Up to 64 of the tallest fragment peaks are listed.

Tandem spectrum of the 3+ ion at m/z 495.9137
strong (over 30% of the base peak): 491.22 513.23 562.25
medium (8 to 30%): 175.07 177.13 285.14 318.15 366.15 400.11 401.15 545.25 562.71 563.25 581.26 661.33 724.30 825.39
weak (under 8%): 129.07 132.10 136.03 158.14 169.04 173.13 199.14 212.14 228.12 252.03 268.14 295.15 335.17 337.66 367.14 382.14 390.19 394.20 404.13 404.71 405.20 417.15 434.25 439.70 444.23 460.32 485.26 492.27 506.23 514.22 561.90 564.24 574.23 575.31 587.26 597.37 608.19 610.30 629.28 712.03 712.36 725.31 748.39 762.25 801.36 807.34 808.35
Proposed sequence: FHDIPNTVAGVC[Carbamidomethyl]R
How sure: 99%
PTMs: carbamidomethylation on C12 | Formula: C64H100N20O19S | Error: -0.1 ppm | Bond coverage: 11 of 12 | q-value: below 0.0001 | Protein match: Orotidine 5'-phosphate decarboxylase (pyrF, Q119B9) | Precursor neutral mass: 1484.719 Da | Order not shown by the fragments: F1-H2
Fragment ions: y1 = 175.07; y2 = 335.17; y3 = 434.25; y4 = 491.22; y5 = 562.25; y6 = 661.33; b2 = 285.14; b3 = 400.11; b4 = 513.23; b5 = 610.30; b6 = 724.30; b7 = 825.39; y2-NH3 = 318.15; y3-NH3 = 417.15; y5-NH3 = 545.25; b7-H2O = 807.34; y4 M+1 = 492.27; b4 M+1 = 514.22; b6 M+1 = 725.31

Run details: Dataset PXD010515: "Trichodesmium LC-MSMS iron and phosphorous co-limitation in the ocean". Biological source: Trichodesmium erythraeum IMS101. Experimental condition: strain: IMS101. Enzymatic digestion was performed using trypsin. Instrument for these spectra: Orbitrap Fusion. MS2 resolution: low (0.5 m/z tolerance).